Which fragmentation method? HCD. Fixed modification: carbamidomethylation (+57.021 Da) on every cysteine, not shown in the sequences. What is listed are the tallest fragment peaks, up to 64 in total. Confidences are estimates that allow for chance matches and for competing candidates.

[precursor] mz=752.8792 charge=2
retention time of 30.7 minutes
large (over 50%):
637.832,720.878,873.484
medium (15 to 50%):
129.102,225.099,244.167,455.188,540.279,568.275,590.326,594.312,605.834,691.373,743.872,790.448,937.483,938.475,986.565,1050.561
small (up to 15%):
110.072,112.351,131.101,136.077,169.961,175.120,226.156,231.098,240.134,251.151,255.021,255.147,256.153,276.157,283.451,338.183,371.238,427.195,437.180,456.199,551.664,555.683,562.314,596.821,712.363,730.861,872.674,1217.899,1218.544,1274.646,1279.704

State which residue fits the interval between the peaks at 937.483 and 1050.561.
The spacing comes out at 113.078. That corresponds to leucine or isoleucine (L/I), residue mass 113.084.

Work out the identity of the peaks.
  175.12 y1 +R
  590.33 y5
  691.37 y6 +T
  790.45 y7 +V
  937.48 y8 +M[Oxidation]
  1050.56 y9 +L
  594.31 y10(2+) +H
  1274.65 y11 +S
  637.83 y11(2+)
  231.10 b2 +TE
  455.19 b4 +SH
  568.28 b5 +L
  873.48 y8-CH4SO
  986.57 y9-CH4SO
  562.31 y10-CH4SO(2+)
  605.83 y11-CH4SO(2+)
  437.18 b4-H2O
  427.20 a4
  540.28 a5
  720.88 precursor-CH4SO(2+)
  743.87 precursor-H2O(2+)
  225.10 internal-SH
  251.15 internal-HL
  338.18 internal-SHL
  110.07 immonium H

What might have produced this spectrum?
TESHLM[Oxidation]VTSQSLR 0.99